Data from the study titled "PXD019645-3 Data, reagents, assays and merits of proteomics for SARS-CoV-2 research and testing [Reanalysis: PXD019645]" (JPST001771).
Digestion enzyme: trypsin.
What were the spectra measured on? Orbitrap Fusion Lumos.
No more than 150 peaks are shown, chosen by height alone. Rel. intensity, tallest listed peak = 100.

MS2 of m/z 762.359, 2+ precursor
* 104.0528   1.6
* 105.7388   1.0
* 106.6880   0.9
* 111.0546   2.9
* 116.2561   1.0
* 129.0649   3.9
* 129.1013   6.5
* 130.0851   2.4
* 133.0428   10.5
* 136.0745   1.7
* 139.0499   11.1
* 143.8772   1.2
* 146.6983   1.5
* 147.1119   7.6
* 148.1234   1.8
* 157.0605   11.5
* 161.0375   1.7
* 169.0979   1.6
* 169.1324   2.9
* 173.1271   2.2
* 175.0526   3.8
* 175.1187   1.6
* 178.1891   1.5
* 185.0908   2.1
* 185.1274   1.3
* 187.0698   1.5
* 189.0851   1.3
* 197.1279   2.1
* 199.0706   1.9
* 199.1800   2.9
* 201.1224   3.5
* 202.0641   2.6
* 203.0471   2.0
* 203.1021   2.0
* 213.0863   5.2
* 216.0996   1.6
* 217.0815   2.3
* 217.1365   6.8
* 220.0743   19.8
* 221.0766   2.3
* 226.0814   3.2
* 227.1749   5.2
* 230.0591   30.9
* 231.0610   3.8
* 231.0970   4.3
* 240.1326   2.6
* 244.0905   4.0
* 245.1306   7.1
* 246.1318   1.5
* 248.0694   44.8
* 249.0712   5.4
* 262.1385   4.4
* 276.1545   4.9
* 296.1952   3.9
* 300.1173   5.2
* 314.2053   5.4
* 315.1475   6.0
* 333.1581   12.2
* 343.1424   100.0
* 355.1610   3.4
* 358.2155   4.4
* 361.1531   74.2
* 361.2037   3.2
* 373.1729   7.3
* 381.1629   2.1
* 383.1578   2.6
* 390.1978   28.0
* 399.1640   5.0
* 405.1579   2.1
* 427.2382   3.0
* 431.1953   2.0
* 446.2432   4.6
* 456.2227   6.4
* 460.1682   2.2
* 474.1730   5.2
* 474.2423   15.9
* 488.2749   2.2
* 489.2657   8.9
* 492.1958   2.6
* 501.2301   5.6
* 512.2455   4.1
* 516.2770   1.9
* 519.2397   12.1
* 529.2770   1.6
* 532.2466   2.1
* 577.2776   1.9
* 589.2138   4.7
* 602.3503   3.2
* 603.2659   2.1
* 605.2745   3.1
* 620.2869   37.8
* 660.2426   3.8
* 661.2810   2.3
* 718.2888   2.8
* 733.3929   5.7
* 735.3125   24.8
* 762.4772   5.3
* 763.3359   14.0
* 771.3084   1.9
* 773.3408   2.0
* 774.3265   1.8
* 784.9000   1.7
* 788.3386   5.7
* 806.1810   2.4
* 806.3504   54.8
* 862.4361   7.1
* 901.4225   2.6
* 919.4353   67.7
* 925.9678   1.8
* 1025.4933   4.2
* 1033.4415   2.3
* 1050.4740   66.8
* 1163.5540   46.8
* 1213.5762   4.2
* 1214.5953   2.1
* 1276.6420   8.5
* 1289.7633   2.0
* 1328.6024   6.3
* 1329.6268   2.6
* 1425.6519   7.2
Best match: C(cam)SILMLADTENEK, probability 99%
Modifications: carbamidomethylation on C1; Calculated monoisotopic mass: 1522.7007 Da; Intensity explained: 77%; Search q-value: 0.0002; Residues whose order the peaks leave open: C1-S2
Peak labels: 343.1424 b3-H2O; 361.1531 b3; 919.4353 y8; 1050.4740 y9; 806.3504 y7; 1163.5540 y10; 248.0694 b2; 620.2869 y5; 230.0591 b2-H2O; 390.1978 y3; 735.3125 y6; 220.0743 a2; 333.1581 a3; 519.2397 y4; 133.0428 a1; 1276.6420 y11; 147.1119 y1; 373.1729 y3-NH3; 245.1306 internal LM; 217.1365 internal LM-CO; 129.1013 y1-H2O; 456.2227 b4-H2O; 788.3386 y7-H2O; 501.2301 y4-H2O; 249.0712 b2 iso1; 314.2053 internal SIL; 213.0863 internal TE-H2O; 227.1749 internal IL; 276.1545 y2; 358.2155 internal ILM; 231.0970 internal TE; 244.0905 internal EN; 296.1952 internal SIL-H2O; 231.0610 b2-H2O iso1; 201.1224 internal SI; 226.0814 internal EN-H2O; 605.2745 b5; 199.1800 internal IL-CO; 718.2888 y6-NH3; 901.4225 y8-H2O; 130.0851 y1-NH3; 217.0815 internal DT; 221.0766 a2 iso1; 1033.4415 y9-NH3; 173.1271 internal SI-CO; 460.1682 internal DTEN; 603.2659 y5-NH3; 203.1021 internal TE-CO; 431.1953 internal MLAD; 199.0706 internal DT-H2O; 577.2776 a5; 104.0528 imm M; 216.0996 internal EN-CO; 246.1318 internal LM iso1; 187.0698 internal AD; 185.1274 internal LA; 189.0851 internal DT-CO